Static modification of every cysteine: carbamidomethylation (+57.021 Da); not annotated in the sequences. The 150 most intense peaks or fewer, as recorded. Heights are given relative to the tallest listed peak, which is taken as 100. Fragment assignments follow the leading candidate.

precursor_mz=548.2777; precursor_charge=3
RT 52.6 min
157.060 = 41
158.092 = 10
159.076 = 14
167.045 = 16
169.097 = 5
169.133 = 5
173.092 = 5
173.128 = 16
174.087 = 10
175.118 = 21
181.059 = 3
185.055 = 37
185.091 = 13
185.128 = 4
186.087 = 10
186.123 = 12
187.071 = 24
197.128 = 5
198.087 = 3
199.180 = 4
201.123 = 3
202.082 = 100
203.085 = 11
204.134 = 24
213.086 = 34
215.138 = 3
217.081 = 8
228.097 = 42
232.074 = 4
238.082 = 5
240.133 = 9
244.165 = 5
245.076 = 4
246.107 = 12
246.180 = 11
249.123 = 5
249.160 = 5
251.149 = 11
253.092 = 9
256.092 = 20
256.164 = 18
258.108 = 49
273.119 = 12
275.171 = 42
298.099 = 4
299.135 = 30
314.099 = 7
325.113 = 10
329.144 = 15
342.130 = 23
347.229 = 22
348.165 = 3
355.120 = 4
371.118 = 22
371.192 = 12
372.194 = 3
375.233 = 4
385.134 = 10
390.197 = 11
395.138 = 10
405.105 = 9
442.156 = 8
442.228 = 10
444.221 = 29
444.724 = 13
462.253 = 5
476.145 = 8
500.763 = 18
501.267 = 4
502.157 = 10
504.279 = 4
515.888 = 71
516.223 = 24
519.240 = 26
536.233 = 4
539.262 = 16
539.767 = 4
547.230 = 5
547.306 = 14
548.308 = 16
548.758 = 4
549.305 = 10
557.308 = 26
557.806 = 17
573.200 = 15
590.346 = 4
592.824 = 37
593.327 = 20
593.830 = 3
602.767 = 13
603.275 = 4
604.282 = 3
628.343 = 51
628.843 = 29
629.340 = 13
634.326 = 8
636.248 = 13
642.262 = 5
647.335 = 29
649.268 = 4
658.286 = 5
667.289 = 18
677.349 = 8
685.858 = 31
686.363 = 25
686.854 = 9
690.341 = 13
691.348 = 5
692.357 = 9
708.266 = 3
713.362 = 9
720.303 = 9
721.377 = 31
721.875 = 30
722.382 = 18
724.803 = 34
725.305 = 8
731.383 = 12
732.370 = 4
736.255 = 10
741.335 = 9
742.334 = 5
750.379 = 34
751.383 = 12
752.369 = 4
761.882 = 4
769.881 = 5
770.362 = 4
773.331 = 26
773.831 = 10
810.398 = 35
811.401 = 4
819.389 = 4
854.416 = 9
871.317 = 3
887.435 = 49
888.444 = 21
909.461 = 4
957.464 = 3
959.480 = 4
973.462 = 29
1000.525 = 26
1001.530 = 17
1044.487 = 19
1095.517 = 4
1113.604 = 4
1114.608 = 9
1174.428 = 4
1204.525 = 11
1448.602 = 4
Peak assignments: 246.18 y(2) +VK, 347.23 y(3) +T, 462.25 y(4) +D, 590.35 y(5) +K, 750.38 y(6) +C, 887.44 y(7) +H, 444.22 y(7)(2+), 1000.53 y(8) +L, 500.76 y(8)(2+), 1113.60 y(9) +L, 557.31 y(9)(2+), 592.82 y(10)(2+) +A, 628.34 y(11)(2+) +A, 685.86 y(12)(2+) +D, 721.38 y(13)(2+) +A, 202.08 b(2) +SN, 273.12 b(3) +A, 732.37 y(6)-H2O, 677.35 y(12)-NH3(2+), 769.88 y(14)-NH3(2+), 185.06 b(2)-NH3, 256.09 b(3)-NH3, 371.12 b(4)-NH3, 442.16 b(5)-NH3, 174.09 a(2), 256.16 int AAL, 258.11 int ADA, 329.14 int ADAA, 371.19 int DAAL, 203.09 b(2)+i, 372.19 int DAAL+i, 444.72 y(7)(2+)+i, 501.27 y(8)(2+)+i, 557.81 y(9)(2+)+i, 593.33 y(10)(2+)+i, 593.83 y(10)(2+)+2i, 628.84 y(11)(2+)+i, 629.34 y(11)(2+)+2i, 686.36 y(12)(2+)+i, 721.88 y(13)(2+)+i, 722.38 y(13)(2+)+2i, 751.38 y(6)+i, 888.44 y(7)+i, 1001.53 y(8)+i
Sequence: SNADAALLHCKDTVK
P(correct): 99%
Calculated monoisotopic mass: 1641.8145 Da | Intensity explained: 43% | Cleavages seen: 12 of 14 | Observed mass: 1641.811 Da | Order not fixed by the main ion series: S1-N2, V14-K15
Probably co-isolated: VPDECAYYKEDAGK, charge 3, m/z 548.91; its peaks: 197.13 b(2), 204.13 y(2), 275.17 y(3), 390.20 y(4), 519.24 y(5), 647.34 y(6), 810.40 y(7), 973.46 y(8), 1204.53 y(10), 1448.60 y(12)

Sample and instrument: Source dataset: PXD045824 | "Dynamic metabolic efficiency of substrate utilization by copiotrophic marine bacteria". Species listed for the study: Alteromonas macleodii and Ruegeria pomeroyi DSS-3. Experimental condition: strain: DSS-3; material: cells; medium: acetate. The enzyme used for digestion was trypsin. The spectra were recorded on Orbitrap Fusion.